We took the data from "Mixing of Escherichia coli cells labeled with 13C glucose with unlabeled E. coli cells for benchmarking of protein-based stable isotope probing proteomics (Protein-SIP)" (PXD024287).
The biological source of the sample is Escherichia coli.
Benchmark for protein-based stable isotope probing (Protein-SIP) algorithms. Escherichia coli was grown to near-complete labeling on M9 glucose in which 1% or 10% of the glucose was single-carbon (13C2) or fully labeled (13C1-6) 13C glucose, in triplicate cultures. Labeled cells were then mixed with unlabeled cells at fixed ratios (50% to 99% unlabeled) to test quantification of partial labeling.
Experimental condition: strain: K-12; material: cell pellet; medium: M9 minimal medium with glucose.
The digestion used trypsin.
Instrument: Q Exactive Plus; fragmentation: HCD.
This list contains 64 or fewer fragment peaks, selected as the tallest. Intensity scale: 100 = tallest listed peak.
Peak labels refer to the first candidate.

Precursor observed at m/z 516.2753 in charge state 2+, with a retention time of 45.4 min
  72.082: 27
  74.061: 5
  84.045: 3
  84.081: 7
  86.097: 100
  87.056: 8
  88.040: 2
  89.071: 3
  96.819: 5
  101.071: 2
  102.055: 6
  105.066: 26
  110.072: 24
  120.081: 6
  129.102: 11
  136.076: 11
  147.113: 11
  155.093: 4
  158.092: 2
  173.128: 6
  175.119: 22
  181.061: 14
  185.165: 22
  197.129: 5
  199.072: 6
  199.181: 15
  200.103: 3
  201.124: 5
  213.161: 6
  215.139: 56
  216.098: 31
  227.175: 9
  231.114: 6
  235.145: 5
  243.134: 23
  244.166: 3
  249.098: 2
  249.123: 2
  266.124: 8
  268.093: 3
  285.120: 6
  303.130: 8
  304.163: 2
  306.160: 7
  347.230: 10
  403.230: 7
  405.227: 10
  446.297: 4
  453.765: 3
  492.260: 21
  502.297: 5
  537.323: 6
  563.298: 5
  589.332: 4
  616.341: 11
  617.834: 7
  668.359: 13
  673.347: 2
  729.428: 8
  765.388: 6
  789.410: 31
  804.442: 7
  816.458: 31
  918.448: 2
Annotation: 175.119 (y1 +R); 304.163 (y2 +E); 403.230 (y3 +V); 502.297 (y4 +V); 616.341 (y5 +N); 729.428 (y6 +L); 816.458 (y7 +S); 216.098 (b2 +SQ); 303.130 (b3 +S); 158.092 (y1-NH3); 199.072 (b2-NH3); 285.120 (b3-H2O); 72.082 (Imm-V); 84.045 (Imm-E-H2O); 86.097 (Imm-L/I); 87.056 (Imm-N); 101.071 (Imm-Q); 102.055 (Imm-E)
Rank 1: SQSLNVVER - 99%
PTMs: none
Molecular formula: C42H74N14O16
Calculated monoisotopic mass: 1030.5407 Da
Explained intensity: 39%
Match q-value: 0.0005
From protein: Isochorismate synthase EntC (entC, P0AEJ3)
Protein positions: 112-120
Organism: Escherichia coli
Neutral mass: 1030.536 Da
Stretches of unproven order: S1-Q2
Further peaks fit a co-eluting peptide: LEGGNDVSLK, charge 2, m/z 516.27; its peaks: 147.113 (y1); 243.134 (b2); 347.230 (y3); 446.297 (y4); 789.410 (y8); 918.448 (y9)